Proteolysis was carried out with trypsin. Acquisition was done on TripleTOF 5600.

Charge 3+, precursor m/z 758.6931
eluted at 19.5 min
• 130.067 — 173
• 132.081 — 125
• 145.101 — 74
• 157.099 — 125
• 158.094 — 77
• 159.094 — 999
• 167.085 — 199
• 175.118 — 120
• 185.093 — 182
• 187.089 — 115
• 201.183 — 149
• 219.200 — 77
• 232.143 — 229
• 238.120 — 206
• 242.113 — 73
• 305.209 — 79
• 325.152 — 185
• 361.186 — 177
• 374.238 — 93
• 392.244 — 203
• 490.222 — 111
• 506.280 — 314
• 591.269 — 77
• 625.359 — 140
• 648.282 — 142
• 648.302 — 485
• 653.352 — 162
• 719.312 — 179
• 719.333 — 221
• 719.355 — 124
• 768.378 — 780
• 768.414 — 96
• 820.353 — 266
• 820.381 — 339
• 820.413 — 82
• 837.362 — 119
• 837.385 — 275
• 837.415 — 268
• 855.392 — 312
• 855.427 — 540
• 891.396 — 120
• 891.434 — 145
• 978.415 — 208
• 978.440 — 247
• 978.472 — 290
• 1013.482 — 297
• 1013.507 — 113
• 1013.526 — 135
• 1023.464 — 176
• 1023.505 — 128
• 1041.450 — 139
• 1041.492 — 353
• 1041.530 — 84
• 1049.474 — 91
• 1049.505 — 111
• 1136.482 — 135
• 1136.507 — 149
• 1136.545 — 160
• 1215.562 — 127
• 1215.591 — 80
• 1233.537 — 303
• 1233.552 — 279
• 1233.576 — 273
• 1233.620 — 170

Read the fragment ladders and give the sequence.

Taking the precursor at m/z 758.6931 with its charge of 3+, we get a neutral mass of 2273.057 Da.

y series read C-terminus first; origin at water plus a proton (19.018):
y1 175.118: +156.100 = R
y2 232.143: +57.025 = G
y3 361.186: +129.043 = E
y4 490.222: +129.036 = E
y5 591.269: +101.047 = T
y6 648.302: +57.033 = G
y7 719.333: +71.031 = A
y8 820.381: +101.048 = T
y9 891.434: +71.053 = A
y(n) 1233.576: +342.142 = a gap (residues unknown)
From the last y ion to the intact peptide (MH+): 1040.49 = a gap (residues unknown)

b series, read from the N-terminus, beginning at a proton (1.007):
b1 392.244: +391.237 = S with the terminal +304.21
b2 506.280: +114.036 = N
b3 653.352: +147.072 = F
b4 768.378: +115.026 = D
b5 855.427: +87.049 = S
b6 1041.492: +186.065 = W

Sequence with mass gaps: (+304.21)-SNFDSW[gap 342.142]ATAGTEEGR.

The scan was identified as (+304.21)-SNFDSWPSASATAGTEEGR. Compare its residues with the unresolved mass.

342.142: PSAS, 342.154 by calculation
The peptide's calculated mass is 2273.050 Da.

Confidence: firm, 99%
Interpreted peaks:
  175.118 y1
  232.143 y2
  361.186 y3
  490.222 y4
  591.269 y5
  648.302 y6
  719.333 y7
  820.381 y8
  891.434 y9
  978.440 y10
  1049.474 y11
  1136.507 y12
  1233.576 y13
  392.244 b1
  506.280 b2
  653.352 b3
  768.378 b4
  855.427 b5
  1041.492 b6
  158.094 y1-NH3
  1215.562 y13-H2O
  837.415 b5-H2O
  1023.464 b6-H2O
  625.359 a3
  157.099 internal PS-CO
  185.093 internal PS
  159.094 immonium W